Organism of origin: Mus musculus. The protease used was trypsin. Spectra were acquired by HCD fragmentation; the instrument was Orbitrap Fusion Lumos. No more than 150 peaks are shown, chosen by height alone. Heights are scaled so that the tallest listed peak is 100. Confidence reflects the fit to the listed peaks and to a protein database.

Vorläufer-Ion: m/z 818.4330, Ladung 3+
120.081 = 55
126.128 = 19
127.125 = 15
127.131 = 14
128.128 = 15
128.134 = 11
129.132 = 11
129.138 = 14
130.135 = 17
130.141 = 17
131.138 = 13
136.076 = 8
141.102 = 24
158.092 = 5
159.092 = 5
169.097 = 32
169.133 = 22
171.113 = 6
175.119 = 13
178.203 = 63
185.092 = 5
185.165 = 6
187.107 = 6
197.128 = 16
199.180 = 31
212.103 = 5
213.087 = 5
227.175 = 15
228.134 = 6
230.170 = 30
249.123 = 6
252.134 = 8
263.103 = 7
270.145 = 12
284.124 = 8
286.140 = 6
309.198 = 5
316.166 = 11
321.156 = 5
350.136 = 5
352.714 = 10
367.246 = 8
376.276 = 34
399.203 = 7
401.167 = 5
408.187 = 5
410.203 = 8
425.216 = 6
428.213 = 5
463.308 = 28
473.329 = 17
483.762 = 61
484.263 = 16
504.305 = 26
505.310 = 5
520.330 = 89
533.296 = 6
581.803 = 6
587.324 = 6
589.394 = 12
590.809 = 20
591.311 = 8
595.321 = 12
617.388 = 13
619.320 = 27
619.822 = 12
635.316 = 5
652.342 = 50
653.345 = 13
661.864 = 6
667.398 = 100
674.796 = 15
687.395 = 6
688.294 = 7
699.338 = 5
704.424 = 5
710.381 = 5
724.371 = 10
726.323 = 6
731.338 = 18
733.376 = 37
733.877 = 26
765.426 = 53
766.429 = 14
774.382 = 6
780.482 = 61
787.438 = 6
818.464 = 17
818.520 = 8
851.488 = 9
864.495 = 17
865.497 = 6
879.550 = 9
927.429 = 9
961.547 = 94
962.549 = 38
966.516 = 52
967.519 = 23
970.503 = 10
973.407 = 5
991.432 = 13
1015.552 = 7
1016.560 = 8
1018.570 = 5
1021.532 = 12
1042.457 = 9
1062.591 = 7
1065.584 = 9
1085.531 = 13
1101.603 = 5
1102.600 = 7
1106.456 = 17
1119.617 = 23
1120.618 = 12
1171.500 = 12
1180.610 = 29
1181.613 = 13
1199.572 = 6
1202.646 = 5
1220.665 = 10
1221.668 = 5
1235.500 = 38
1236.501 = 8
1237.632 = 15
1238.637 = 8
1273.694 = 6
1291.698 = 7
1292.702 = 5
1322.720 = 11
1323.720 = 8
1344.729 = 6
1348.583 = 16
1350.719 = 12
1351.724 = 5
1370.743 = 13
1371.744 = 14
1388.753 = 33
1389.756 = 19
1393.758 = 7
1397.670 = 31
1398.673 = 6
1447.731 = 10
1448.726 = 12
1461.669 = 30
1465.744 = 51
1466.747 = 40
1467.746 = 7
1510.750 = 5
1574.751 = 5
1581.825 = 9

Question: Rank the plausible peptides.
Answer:
1. ILEDM[Oxidation]RPVDNFDLVLFGSK[TMT6plex]: confident

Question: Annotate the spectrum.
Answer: y4 667.398; y3 520.330; y5 780.482; Imm-F 120.081; y1 376.276; a2 199.180; b12-64 1397.670; tag ion 230.170; b12 1461.669; y2 463.308; reporter ion 126.128; b12^2 731.338; reporter ion 130.141; reporter ion 130.135; b2 227.175; reporter ion 128.128; reporter ion 127.125; reporter ion 129.138; reporter ion 127.131; reporter ion 131.138; b9 1085.531; b9-64 1021.532; reporter ion 128.134; reporter ion 129.132; b8 970.503; y6 879.550; internal-PVDNFD 688.294; b10 1199.572; b6 774.382; b12-64 iso1 1398.673; b13 1574.751; b13-64 1510.750; b6-64 710.381

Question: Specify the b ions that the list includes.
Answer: b2, b6, b8, b9, b10, b12 and b13.

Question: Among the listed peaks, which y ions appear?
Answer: y1, y2, y3, y4, y5 and y6.

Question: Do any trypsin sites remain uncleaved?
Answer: No, none.

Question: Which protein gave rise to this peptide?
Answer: Inter-alpha-trypsin inhibitor heavy chain H1 (Itih1, Q61702), residues 315 to 333.